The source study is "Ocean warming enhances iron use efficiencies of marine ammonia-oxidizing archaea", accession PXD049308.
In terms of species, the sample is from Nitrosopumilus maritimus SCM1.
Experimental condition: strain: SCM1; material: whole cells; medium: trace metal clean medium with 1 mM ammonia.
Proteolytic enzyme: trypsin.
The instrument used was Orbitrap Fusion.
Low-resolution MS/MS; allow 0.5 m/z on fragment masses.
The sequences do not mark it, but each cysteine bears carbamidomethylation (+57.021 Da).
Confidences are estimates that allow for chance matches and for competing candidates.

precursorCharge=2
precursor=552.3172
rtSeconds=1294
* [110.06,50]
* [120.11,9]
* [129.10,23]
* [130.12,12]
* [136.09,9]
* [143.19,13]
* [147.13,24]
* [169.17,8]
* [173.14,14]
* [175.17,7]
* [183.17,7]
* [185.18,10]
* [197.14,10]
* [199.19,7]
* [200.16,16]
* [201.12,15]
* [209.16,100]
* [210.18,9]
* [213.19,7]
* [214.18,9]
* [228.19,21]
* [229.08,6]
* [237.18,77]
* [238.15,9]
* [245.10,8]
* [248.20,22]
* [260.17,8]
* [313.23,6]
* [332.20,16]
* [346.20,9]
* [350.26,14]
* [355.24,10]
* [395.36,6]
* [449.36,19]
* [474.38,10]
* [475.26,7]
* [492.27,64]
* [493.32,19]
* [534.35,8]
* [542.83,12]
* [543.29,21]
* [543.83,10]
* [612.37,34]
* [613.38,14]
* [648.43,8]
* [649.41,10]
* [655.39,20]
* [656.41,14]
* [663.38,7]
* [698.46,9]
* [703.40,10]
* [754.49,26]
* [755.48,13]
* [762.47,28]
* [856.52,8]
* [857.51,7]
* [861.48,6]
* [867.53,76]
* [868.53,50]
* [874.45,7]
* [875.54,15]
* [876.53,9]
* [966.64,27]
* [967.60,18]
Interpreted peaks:
ion	m/z
y1 +K	147.13
y2 +T	248.20
y3 +F	395.36
y4 +P	492.27
y5 +Y	655.39
y6 +V	754.49
y7 +I	867.53
y8 +V	966.64
b2 +HV	237.18
b3 +I	350.26
b4 +V	449.36
b5 +Y	612.37
b7 +PF	856.52
y1-H2O	129.10
b3-H2O	332.20
a2	209.16
prec-H2O(2+)	543.29
F immonium	120.11
Y immonium	136.09
y4 13C	493.32
b5 13C	613.38
y6 13C	755.48
y7 13C	868.53
y8 13C	967.60
Assignment: HVIVYPFTK - 0.99
Calculated monoisotopic mass: 1102.6175 Da
Precursor mass error: +2.1 ppm
Explained intensity: 61%
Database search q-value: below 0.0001
Protein match: Chlorite dismutase (Nmar_0515, A9A1Z8)
Location: 123-131
Species: Nitrosopumilus maritimus
Neutral mass: 1102.620 Da
Order taken from the database: none